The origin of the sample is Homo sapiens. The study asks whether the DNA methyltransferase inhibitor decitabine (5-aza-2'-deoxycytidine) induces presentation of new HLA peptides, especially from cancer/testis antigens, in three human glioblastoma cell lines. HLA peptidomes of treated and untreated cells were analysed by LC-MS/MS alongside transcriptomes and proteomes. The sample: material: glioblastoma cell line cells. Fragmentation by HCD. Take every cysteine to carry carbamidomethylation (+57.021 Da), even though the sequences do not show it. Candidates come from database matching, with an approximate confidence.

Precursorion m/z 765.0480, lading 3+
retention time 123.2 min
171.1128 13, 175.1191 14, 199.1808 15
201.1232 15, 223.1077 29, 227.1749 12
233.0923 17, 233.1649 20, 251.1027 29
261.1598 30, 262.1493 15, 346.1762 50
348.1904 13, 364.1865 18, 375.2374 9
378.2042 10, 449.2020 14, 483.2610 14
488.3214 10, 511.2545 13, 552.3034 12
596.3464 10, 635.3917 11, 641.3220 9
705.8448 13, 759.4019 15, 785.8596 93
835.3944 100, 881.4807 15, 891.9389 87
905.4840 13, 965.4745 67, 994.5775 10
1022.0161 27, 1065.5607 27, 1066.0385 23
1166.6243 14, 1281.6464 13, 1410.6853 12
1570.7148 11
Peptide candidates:
1. YSLFLVCEDSSNDKFLISR	0.99
Modified residues: only the fixed ones; Precursor error: +5.5 ppm; Share of listed intensity explained: 83%; Backbone bonds with an ion: 13 of 18; From protein: cGMP-specific 3',5'-cyclic phosphodiesterase (PDE5A, O76074); Species: Homo sapiens; Precursor neutral mass: 2292.122 Da
Marked peaks: {"y14++": 835.3944, "y13++": 785.8596, "y15++": 891.9389, "y16++": 965.4745, "b3-H2O+": 346.1762, "int(LF)": 261.1598, "a2+": 223.1077, "b2+": 251.1027, "y17++": 1022.0161, "int(LF-CO)": 233.1649, "b3+": 364.1865, "b2-H2O+": 233.0923, "int(LI-CO)": 199.1808, "y2+": 262.1493, "int(SL)": 201.1232, "y1+": 175.1191, "a4+": 483.2610, "y10+": 1166.6243, "y12++": 705.8448, "y11+": 1281.6464, "b4+": 511.2545, "int(SLF)": 348.1904, "int(LI)": 227.1749, "y12+": 1410.6853, "y5+": 635.3917, "y13+": 1570.7148, "y4+": 488.3214, "y3+": 375.2374, "y11++": 641.3220}